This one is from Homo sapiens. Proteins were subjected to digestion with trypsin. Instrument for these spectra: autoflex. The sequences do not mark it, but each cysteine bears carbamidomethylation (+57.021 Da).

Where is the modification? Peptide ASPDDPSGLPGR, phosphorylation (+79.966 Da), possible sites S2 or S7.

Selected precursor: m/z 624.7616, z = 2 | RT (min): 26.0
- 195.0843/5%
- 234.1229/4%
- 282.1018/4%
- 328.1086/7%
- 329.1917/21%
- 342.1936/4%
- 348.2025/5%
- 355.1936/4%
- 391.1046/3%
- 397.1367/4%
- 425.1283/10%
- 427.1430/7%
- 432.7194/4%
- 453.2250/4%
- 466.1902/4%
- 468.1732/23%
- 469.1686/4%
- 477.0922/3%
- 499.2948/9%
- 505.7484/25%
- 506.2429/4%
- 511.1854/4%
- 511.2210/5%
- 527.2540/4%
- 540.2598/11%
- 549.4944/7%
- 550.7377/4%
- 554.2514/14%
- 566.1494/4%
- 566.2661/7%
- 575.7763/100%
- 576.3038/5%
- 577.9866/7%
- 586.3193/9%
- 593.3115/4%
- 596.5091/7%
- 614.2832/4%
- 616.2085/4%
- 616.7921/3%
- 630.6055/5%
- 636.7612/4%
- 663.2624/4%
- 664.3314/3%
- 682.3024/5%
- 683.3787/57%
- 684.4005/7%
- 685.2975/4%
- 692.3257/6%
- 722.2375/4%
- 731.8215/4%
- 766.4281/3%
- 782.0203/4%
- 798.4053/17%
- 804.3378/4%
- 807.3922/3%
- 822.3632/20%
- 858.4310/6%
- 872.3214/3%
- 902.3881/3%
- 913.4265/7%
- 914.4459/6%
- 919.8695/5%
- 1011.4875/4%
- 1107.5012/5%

A modification at S2 accounts for y10 2+ at 505.7484, y7 at 683.3787 and y8 at 798.4053, whereas one at S7 does not. It sits on S2: AS[+79.9663]PDDPSGLPGR.

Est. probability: 99%
Peak labels: {"329.1917": "y3", "342.1936": "y7 2+", "355.1936": "int PSGL", "468.1732": "b5-H3PO4", "499.2948": "y5", "505.7484": "y10 2+", "540.2598": "y11-H3PO4 2+", "566.1494": "b5", "575.7763": "p-H3PO4 2+", "586.3193": "y6", "683.3787": "y7", "798.4053": "y8", "822.3632": "b9-H3PO4", "913.4265": "y9"}